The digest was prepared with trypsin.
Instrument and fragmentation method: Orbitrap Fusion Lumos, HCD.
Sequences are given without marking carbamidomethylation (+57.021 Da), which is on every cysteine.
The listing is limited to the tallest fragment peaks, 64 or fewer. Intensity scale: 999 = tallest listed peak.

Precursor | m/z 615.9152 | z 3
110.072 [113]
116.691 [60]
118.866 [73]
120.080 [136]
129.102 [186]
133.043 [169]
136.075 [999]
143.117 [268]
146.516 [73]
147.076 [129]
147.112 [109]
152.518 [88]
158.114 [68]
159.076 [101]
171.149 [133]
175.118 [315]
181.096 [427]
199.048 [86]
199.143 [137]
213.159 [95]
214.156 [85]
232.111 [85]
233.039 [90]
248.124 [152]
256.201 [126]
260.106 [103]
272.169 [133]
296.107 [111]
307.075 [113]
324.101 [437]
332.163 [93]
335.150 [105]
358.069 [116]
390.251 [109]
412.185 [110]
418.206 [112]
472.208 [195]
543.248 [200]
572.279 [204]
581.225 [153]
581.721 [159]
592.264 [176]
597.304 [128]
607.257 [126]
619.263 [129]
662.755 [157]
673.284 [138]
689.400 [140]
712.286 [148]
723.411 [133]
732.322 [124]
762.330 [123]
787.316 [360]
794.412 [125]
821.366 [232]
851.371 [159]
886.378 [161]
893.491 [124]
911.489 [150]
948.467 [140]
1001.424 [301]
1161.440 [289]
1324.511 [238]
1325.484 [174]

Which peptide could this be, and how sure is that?
  YCVVYCDVDEAHCR 99%

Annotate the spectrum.
110.07 = H immonium, 133.04 = C(cam) immonium, 136.08 = Y immonium, 175.12 = y1, 296.11 = a2, 324.10 = b2, 335.15 = y2, 472.21 = y3, 543.25 = y4, 581.23 = y9^2+, 662.76 = y10^2+, 712.29 = y11^2+, 787.32 = y6, 886.38 = y7, 1001.42 = y8, 1161.44 = y9, 1324.51 = y10